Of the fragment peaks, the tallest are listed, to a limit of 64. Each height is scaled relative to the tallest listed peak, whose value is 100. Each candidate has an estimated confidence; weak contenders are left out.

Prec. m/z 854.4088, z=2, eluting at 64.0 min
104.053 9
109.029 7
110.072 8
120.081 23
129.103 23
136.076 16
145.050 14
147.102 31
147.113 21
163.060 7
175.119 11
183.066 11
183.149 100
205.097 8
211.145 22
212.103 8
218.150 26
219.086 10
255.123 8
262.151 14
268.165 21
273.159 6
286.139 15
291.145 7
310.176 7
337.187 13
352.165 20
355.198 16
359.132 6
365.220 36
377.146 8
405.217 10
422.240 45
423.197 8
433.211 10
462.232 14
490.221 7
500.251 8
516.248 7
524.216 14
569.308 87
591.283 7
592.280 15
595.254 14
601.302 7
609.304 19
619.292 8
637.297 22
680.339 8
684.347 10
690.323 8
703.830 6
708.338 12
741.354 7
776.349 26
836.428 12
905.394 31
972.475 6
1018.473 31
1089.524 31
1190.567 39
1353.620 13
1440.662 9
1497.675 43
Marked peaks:
ion	m/z
y1 +R	175.119
y2 +S	262.151
y4 +AE	462.232
y5 +E	591.283
y7 +GQ	776.349
y8 +E	905.394
y9 +L	1018.473
y10 +A	1089.524
y11 +T	1190.567
y12 +Y	1353.620
y13 +S	1440.662
y14 +G	1497.675
b2 +PI	211.145
b3 +G	268.165
b4 +S	355.198
b4-H2O	337.187
b5-H2O	500.251
b6-H2O	601.302
a2	183.149
imm Y	136.076
Hits:
- PIGSYTALEGQEAESR	strong, 90%
Modifications: none
Monoisotopic mass: 1706.8111 Da
Matched intensity: 42%
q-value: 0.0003
Protein match: Uncharacterized protein (CHLRE_08g372350v5, A8JEU9)
Taxon: Chlamydomonas reinhardtii
Precursor neutral mass: 1706.803 Da
Order not shown by the fragments: P1-I2, G10-Q11, A13-E14

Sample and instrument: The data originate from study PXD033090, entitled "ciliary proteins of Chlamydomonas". The sample originates from Chlamydomonas reinhardtii. The sample: strain: 21gr (CC-1690, mt+); genotype: wild type; material: cilia. Digest: trypsin. Data were collected with HCD fragmentation on Q Exactive HF.